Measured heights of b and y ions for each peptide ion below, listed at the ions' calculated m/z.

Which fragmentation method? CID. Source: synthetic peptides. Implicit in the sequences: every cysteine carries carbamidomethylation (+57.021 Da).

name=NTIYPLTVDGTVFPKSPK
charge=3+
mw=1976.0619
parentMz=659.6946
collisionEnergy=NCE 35
216.098|3 b2
329.182|6 b3
480.779|2 y9++
492.245|3 b4
538.293|2 y10++
556.345|2 y5
589.298|1 b5
703.414|2 y6
743.419|44 y14++
803.430|1 b7
824.951|100 y15++
867.459|1 b16++
881.493|55 y16++
902.498|1 b8
915.985|1 b17++
960.551|1 y9

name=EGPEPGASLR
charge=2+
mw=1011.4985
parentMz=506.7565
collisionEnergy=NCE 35
175.119|2 y1
288.203|4 y2
300.677|13 y6++
375.235|19 y3
413.167|6 b4
413.725|29 y8++
442.235|3 y9++
446.272|4 y4
600.346|100 y6
638.278|1 b7
729.389|2 y7

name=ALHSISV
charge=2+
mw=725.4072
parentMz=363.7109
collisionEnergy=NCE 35
118.086|25 y1
185.128|1 b2
205.118|48 y2
305.171|10 b6++
322.187|5 b3
405.234|2 y4
409.219|5 b4
522.303|36 b5
542.293|3 y5
609.336|100 b6

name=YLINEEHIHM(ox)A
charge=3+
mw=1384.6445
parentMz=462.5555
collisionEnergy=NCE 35
237.090|1 y2
277.155|16 b2
374.149|2 y3
377.171|2 y6++
390.239|1 b3
441.692|7 y7++
450.217|1 b7++
487.233|1 y4
498.714|15 y8++
555.256|100 y9++
575.288|2 b9++
611.798|13 y10++
624.292|2 y5
648.806|5 b10++

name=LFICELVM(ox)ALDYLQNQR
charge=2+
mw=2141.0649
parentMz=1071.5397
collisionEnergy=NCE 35
417.220|21 y3
545.279|34 y4
658.363|34 y5
776.401|7 b6
804.906|3 y13++
821.426|41 y6
875.470|14 b7
884.921|14 y14++
936.453|100 y7
941.464|14 y15++
1022.505|14 b8
1049.537|31 y8
1093.542|31 b9
1120.575|34 y9
1206.626|38 b10
1267.610|45 y10
1321.653|28 b11
1366.678|14 y11
1479.762|3 y12
1484.716|28 b12
1597.800|31 b13
1725.859|10 b14
1839.902|3 b15

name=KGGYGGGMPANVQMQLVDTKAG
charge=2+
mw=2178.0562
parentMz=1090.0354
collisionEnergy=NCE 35
376.219|20 y4
406.208|5 b4
463.230|2 b5
491.246|16 y5
495.727|2 b11++
520.251|5 b6
545.261|1 b12++
577.273|5 b7
590.314|10 y6
609.290|2 b13++
652.337|2 y12++
674.810|5 b14++
687.856|2 y13++
703.398|13 y7
708.313|78 b8
736.382|5 y14++
738.840|5 b15++
795.382|17 b16++
801.903|6 y15++
805.366|6 b9
830.413|10 y16++
831.457|9 y8
844.916|12 b17++
858.924|6 y17++
876.403|17 b10
887.435|12 y18++
902.429|9 b18++
952.953|15 b19++
962.498|20 y9
968.966|7 y19++
990.446|18 b11
997.477|32 y20++
1017.001|27 b20++
1025.988|60 y21++
1052.519|100 b21++
1189.625|9 y11
1217.573|24 b13
1303.667|10 y12
1348.614|26 b14
1374.705|4 y13
1471.757|73 y14
1476.672|26 b15
1589.756|26 b16
1602.798|4 y15
1659.819|2 y16
1688.825|46 b17
1716.841|2 y17
1773.862|7 y18
1803.852|71 b18
1904.899|9 b19

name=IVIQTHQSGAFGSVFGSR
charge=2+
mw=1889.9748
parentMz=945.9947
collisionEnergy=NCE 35
319.172|7 y3
326.244|3 b3
454.302|3 b4
466.241|12 y4
482.764|1 b9++
518.283|4 b10++
555.350|2 b5
565.309|7 y5
591.817|2 b11++
652.341|10 y6
663.844|2 b13++
668.823|8 y13++
692.409|17 b6
709.363|41 y7
713.378|3 b14++
719.347|16 y14++
783.376|12 y15++
786.912|6 b15++
815.423|2 b16++
820.468|31 b7
839.918|100 y16++
856.431|29 y8
858.939|4 b17++
889.453|18 y17++
907.500|17 b8
927.468|31 y9
964.521|5 b9
984.490|40 y10
1035.558|19 b10
1071.522|76 y11
1182.627|33 b11
1199.580|58 y12
1239.648|8 b12
1326.680|2 b13
1336.639|44 y13
1425.749|6 b14
1437.687|45 y14
1565.745|6 y15
1572.817|4 b15
1678.830|4 y16
1716.870|4 b17

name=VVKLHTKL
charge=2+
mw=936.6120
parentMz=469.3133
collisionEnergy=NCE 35
199.144|23 b2
260.197|10 y2
327.239|5 b3
361.245|40 y3
370.245|80 y6++
403.766|100 b7++
419.779|36 y7++
440.323|16 b4
498.303|24 y4
577.382|26 b5
611.388|39 y5
678.430|13 b6
739.482|92 y6
806.525|3 b7
838.551|5 y7

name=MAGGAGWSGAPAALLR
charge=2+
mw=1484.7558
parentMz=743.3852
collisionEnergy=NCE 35
288.203|4 y2
317.128|3 b4
384.740|1 y8++
388.165|5 b5
401.287|9 y3
445.186|10 b6
472.324|8 y4
543.361|4 y5
549.806|1 y11++
585.325|3 y12++
613.836|28 y13++
631.266|29 b7
640.414|65 y6
642.346|24 y14++
677.865|11 y15++
711.451|19 y7
718.298|13 b8
768.473|54 y8
775.319|6 b9
846.356|25 b10
855.505|100 y9
943.409|3 b11
1014.446|2 b12
1041.584|27 y10
1085.483|4 b13
1098.605|44 y11
1169.643|6 y12
1198.567|7 b14
1226.664|1 y13
1311.651|5 b15

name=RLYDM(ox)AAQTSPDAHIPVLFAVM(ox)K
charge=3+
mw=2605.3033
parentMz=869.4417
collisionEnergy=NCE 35
294.148|4 y2
393.217|4 y3
464.254|4 y4
533.753|4 b9++
548.283|19 b4
611.322|5 y5
621.357|7 y11++
683.309|4 b12++
695.318|7 b5
718.827|4 b13++
724.406|7 y6
727.397|11 y13++
766.355|7 b6
770.913|5 y14++
787.357|49 b14++
821.437|5 y15++
823.475|7 y7
837.392|37 b7
843.899|100 b15++
885.466|2 y16++
892.425|2 b16++
920.527|86 y8
941.959|7 b17++
965.451|5 b8
998.501|14 b18++
1030.021|18 y19++
1033.611|12 y9
1066.499|4 b9
1072.036|9 b19++
1087.535|2 y20++
1107.554|18 b20++
1153.531|16 b10
1157.089|16 b21++
1169.066|2 y21++
1170.670|5 y10
1225.608|2 y22++
1230.606|9 b22++
1365.610|12 b12
1436.647|11 b13
1453.787|4 y13

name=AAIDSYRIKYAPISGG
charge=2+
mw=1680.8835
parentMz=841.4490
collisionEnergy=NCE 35
371.193|2 b4
430.230|43 y5
445.740|2 b8++
458.225|1 b5
501.267|19 y6
591.319|1 b10++
612.840|1 y11++
626.838|4 b11++
656.356|29 y12++
664.330|7 y7
675.364|3 b12++
713.870|6 y13++
731.906|18 b13++
770.412|9 y14++
775.422|10 b14++
777.389|19 b7
792.425|11 y8
803.933|7 b15++
805.930|3 y15++
890.473|21 b8
905.509|4 y9
1018.568|49 b9
1061.610|6 y10
1181.631|38 b10
1224.674|9 y11
1252.668|100 b11
1311.706|4 y12
1426.733|4 y13
1462.805|1 b13